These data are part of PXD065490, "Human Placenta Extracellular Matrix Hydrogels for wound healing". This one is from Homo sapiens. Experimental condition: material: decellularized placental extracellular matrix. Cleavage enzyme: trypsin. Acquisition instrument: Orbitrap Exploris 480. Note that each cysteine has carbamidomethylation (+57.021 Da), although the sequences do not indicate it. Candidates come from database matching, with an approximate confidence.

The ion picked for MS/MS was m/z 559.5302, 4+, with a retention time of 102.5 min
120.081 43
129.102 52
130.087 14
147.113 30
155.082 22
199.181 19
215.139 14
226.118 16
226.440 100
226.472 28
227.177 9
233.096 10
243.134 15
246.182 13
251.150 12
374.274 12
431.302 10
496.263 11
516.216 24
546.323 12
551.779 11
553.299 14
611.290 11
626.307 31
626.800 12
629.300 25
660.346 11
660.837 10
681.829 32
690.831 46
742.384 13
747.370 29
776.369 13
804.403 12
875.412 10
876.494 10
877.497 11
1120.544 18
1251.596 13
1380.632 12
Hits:
  MGPTELLIEMEDW(ox)KGDKVK [moderate, 65%]
  MGPTELLIEM(ox)EDWKGDKVK [very weak, 30%]
Source protein: Fibrinogen beta chain (FGB, P02675) | Species: Homo sapiens
Identified fragments, assuming the first: 129.102 = y1-H2O | 130.087 = y1-NH3 | 147.113 = y1 | 155.082 = int GP | 199.181 = int LL-CO | 215.139 = int EL-CO | 227.177 = int LL | 243.134 = int EL | 246.182 = y2 | 374.274 = y3 | 496.263 = y8 2+ | 516.216 = b5 | 546.323 = y5 | 551.779 = y9-H2O 2+ | 611.290 = b6-H2O | 626.307 = y10 2+ | 629.300 = b6 | 681.829 = y11-H2O 2+ | 690.831 = y11 2+ | 742.384 = b7 | 747.370 = y12 2+ | 876.494 = y7 | 877.497 = y7 13C | 1120.544 = y9 | 1251.596 = y10 | 1380.632 = y11